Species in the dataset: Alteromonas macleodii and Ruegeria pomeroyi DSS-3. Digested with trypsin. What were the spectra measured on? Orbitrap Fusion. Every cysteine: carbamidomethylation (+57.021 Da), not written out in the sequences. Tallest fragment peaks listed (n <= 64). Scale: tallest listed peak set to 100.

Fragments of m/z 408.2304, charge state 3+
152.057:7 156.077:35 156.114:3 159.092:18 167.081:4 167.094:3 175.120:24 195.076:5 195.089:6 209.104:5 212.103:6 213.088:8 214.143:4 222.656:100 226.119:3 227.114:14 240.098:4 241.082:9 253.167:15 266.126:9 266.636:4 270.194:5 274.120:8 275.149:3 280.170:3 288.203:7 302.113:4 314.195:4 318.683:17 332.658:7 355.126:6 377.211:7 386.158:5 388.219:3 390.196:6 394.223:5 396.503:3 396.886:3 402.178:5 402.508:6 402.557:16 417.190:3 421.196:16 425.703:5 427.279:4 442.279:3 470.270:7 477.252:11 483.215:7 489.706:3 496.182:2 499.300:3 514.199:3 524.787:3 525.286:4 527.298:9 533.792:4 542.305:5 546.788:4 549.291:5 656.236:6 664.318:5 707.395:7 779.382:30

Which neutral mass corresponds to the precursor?
1221.669 Da, which is the difference m/z − 1.00728 multiplied by 3.

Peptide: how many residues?
10 residues in total.

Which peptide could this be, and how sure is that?
LRAEGHDIRR
Confidence: very high

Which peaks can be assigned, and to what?
175.120 = y1, 222.656 = y3^2, 280.170 = y4^2, 377.211 = y6^2, 477.252 = y8^2, 270.194 = b2, 470.270 = b4, 527.298 = b5, 779.382 = b7, 390.196 = b7^2, 524.787 = b9^2, 314.195 = y2-NH3, 427.279 = y3-NH3, 214.143 = y3-NH3^2, 542.305 = y4-NH3, 546.788 = y9-NH3^2, 253.167 = b2-NH3, 442.279 = a4, 499.300 = a5, 402.557 = precursor-NH3^3, 167.094 = internal GH-CO, 195.089 = internal GH, 525.286 = b9^2+i

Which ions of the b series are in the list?
b2, b4, b5, b7 and b9.

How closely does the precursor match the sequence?
Using the theoretical m/z of 408.2303, one obtains an error of +0.3 ppm.

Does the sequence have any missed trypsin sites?
The chain stayed uncut after R2 and R9, which makes 2.